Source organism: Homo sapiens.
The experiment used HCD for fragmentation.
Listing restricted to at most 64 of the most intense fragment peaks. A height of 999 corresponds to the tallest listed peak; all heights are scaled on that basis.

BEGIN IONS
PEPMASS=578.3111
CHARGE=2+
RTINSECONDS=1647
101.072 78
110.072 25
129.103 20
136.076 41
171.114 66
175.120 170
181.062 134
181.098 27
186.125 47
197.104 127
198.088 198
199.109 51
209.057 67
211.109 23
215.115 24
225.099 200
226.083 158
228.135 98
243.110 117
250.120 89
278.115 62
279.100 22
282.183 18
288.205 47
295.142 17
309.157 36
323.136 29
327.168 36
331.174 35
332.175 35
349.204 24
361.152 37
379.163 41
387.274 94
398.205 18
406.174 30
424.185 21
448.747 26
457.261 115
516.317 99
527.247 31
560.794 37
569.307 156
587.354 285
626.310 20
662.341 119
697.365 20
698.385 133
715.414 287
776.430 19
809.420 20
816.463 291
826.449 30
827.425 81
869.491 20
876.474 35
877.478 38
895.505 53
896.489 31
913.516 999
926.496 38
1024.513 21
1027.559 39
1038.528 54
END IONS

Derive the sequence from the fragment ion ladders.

The precursor m/z of 578.3111 at charge 2+ translates to a neutral mass of 1154.608 Da.

y ions in order from the C-terminus, measured from water plus a proton (19.018):
y1 175.120: +156.102 = R
y2 288.205: +113.085 = L/I
y3 387.274: +99.069 = V
y4 516.317: +129.043 = E
y5 587.354: +71.037 = A
y6 715.414: +128.060 = Q
y7 816.463: +101.049 = T
y8 913.516: +97.053 = P
y9 1027.559: +114.043 = N
From the final y ion to the full peptide (MH+): 128.06 = Q

Record: peptide QNPTQAEVLR, matched; mass 1154.604 Da, calculated. The masses do not tell L from I, so that choice is not read from the ladders.

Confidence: almost certain, 99%
Labelled peaks:
175.120,y1
288.205,y2
387.274,y3
516.317,y4
587.354,y5
715.414,y6
816.463,y7
913.516,y8
457.261,y8++
1027.559,y9
243.110,b2
698.385,y6-NH3
349.204,y6-H2O++
895.505,y8-H2O
896.489,y8-NH3
448.747,y8-NH3++
225.099,b2-H2O
226.083,b2-NH3
323.136,b3-NH3
424.185,b4-NH3
101.072,a1
215.115,a2
569.307,prec-H2O++
171.114,int(PT-CO)
181.098,int(PT-H2O)
199.109,int(PT)
309.157,int(PTQ-H2O)
327.168,int(PTQ)
398.205,int(PTQA)
527.247,int(PTQAE)